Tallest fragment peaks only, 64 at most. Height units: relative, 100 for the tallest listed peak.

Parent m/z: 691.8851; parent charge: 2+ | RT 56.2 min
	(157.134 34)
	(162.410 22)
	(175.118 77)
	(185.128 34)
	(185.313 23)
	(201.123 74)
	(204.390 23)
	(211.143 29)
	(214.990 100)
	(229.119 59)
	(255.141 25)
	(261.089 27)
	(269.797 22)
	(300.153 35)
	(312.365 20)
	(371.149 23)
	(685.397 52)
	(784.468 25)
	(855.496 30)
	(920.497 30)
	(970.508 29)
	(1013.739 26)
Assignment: LADLDAVGAAITPR [good]
PTMs: none; Formula: C60H103N17O20; Monoisotopic mass: 1381.7565 Da; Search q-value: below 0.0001; Source protein: Cystathionine gamma-synthase (metB, P9WGB7); Protein positions: 134-147; Neutral mass: 1381.756 Da
Annotation:
	(157.134 34) a2
	(162.410 22) ?
	(175.118 77) y1
	(185.128 34) b2
	(185.313 23) ?
	(201.123 74) ?
	(204.390 23) ?
	(211.143 29) ?
	(214.990 100) ?
	(229.119 59) ?
	(255.141 25) y2-NH3
	(261.089 27) ?
	(269.797 22) ?
	(300.153 35) b3
	(312.365 20) ?
	(371.149 23) ?
	(685.397 52) y7
	(784.468 25) y8
	(855.496 30) y9
	(920.497 30) ?
	(970.508 29) ?
	(1013.739 26) ?

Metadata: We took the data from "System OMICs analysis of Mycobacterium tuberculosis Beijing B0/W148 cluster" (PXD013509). Sample organism: Mycobacterium tuberculosis. Experimental condition: material: cells; medium: Middlebrook 7H9 with OADC; extract: whole-cell lysate, in-gel trypsin digest. Cleavage enzyme: trypsin. The measurements were made on Q Exactive.